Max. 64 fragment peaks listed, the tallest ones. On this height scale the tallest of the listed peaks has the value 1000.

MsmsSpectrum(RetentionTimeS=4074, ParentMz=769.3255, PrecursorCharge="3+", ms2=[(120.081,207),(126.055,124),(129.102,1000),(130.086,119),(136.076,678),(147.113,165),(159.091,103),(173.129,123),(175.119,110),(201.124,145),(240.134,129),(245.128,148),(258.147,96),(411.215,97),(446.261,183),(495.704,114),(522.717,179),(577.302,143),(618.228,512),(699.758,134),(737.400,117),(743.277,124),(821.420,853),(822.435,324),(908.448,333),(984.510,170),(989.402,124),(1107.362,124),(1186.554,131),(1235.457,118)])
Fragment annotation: y1+ at 147.113; y4+ at 446.261; y5+ at 577.302; y7+ at 821.420; y7++ at 411.215; y8+ at 908.448; y10+ at 1186.554; b10+ at 1235.457; b10++ at 618.228; b11++ at 699.758; b12++ at 743.277; y1-H2O+ at 129.102; y1-NH3+ at 130.086; y2-H2O+ at 258.147; PF internal at 245.128; imm. F at 120.081; imm. Y at 136.076
Possible identities:
1. KDDDRDDEMDYSPFMGIEK (90%)
Molecular formula: C96H144N24O38S2; Backbone bonds with an ion: 7 of 18; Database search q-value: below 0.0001; Taxon: Solanum lycopersicum; Observed mass: 2304.955 Da; Order not fixed by the main ion series: K1-M9, P13-F14, G16-E18

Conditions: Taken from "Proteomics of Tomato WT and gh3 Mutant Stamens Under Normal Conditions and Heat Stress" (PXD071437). The sample originates from Solanum lycopersicum. The sample: strain: Micro-Tom; material: stamens from 10 mm floral buds. Protein digestion was performed with trypsin. Spectra from Q Exactive.